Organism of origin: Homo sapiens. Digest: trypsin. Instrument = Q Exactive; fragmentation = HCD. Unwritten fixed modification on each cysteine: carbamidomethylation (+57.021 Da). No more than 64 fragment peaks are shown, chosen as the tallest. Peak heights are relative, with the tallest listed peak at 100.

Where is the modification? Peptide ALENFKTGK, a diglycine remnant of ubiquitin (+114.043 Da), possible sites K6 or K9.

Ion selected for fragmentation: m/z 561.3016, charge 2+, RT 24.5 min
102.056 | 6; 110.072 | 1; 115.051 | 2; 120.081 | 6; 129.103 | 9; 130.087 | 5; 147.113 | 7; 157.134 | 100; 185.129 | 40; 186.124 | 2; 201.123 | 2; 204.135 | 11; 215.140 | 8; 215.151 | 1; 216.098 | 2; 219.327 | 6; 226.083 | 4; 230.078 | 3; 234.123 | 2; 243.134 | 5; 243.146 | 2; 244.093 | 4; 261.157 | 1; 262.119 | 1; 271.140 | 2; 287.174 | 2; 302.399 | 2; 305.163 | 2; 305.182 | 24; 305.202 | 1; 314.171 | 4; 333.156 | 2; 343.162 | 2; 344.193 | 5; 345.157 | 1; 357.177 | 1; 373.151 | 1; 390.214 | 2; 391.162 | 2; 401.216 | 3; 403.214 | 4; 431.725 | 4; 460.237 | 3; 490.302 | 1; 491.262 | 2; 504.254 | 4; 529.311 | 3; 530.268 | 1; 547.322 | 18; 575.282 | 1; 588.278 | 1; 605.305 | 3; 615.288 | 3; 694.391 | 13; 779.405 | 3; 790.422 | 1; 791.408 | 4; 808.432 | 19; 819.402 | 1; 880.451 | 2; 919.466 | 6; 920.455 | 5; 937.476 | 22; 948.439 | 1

Supporting ion data: y1 at 147.113, y2 at 204.135 and y3 at 305.182. Fit: K6, not K9. The modification resides on K6; written in full, ALENFK[GG]TGK.

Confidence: almost certain, 99%
Marked peaks: imm(E) 102.06; imm(F) 120.08; y1-H2O 129.10; y1-NH3 130.09; y1 147.11; a2 157.13; b2 185.13; y2-H2O 186.12; y2 204.14; internal-LE-CO 215.14; internal-EN-CO 216.10; internal-EN-H2O 226.08; internal-NF-CO 234.12; internal-LE 243.13; internal-EN 244.09; internal-NF 262.12; y3-H2O 287.17; y3 305.18; b3 314.17; internal-K[GG]T 344.19; internal-LEN 357.18; internal-ENF-H2O 373.15; internal-FK[GG] 390.21; internal-ENF 391.16; internal-K[GG]TG 401.22; y7-H2O²⁺ 460.24; internal-FK[GG]T 491.26; internal-NFK[GG] 504.25; y4-H2O 529.31; y4 547.32; b5 575.28; internal-NFK[GG]T 605.31; y5 694.39; y6-H2O 790.42; y6-NH3 791.41; y6 808.43; y7-H2O 919.47; y7-NH3 920.46; y7 937.48